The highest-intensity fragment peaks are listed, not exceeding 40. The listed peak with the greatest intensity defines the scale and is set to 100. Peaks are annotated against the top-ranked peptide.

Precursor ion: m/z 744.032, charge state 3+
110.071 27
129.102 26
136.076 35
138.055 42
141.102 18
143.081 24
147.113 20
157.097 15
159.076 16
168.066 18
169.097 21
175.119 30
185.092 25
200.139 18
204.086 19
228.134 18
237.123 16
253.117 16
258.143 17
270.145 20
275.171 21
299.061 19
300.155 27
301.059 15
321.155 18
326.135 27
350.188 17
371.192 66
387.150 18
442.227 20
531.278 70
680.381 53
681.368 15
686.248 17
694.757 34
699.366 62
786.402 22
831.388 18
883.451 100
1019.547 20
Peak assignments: {"y1 +K": 147.113, "y5": 531.278, "y7 +PA": 699.366, "y7^2": 350.188, "y8 +S": 786.402, "y9 +P": 883.451, "y9^2": 442.227, "b2 +SA": 159.076, "y1-H2O": 129.102, "y2-H2O": 258.143, "b9-H2O": 831.388, "internal TPA": 270.145, "internal TPAT": 371.192}
Matches:
  SATTSNSVTPATSAAPSPAPASEK (prob. 0.90)
Calculated mass: 2229.0761 Da
Intensity explained: 43%
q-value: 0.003
Precursor neutral mass: 2229.074 Da

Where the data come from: Sample species: Drosophila melanogaster. Digested with trypsin. The measurements used Q Exactive as the mass spectrometer and HCD for fragmentation.